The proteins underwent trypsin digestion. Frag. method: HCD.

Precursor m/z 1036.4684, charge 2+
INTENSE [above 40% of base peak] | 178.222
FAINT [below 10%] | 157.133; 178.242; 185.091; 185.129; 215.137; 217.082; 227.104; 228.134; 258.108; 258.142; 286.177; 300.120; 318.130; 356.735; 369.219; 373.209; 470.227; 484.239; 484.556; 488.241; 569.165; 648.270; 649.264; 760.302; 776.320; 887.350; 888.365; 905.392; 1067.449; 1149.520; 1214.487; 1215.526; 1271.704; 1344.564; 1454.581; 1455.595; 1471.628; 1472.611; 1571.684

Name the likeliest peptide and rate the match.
{"ALTTDVQEFYQQC(cam)DPEK": "99%"}

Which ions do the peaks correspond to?
373.21,y3
1067.45,y8
648.27,y5
157.13,a2
318.13,internal TTD
887.35,y7-NH3
1455.60,y11-NH3 iso1
286.18,b3
1471.63,y11
1454.58,y11-NH3
185.13,b2
484.24,b5-H2O
776.32,y6
300.12,internal TTD-H2O
258.14,y2-H2O
369.22,b4-H2O
488.24,y4
470.23,y4-H2O

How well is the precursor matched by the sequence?
Calculated m/z 1036.4675 implies an error of +0.9 ppm.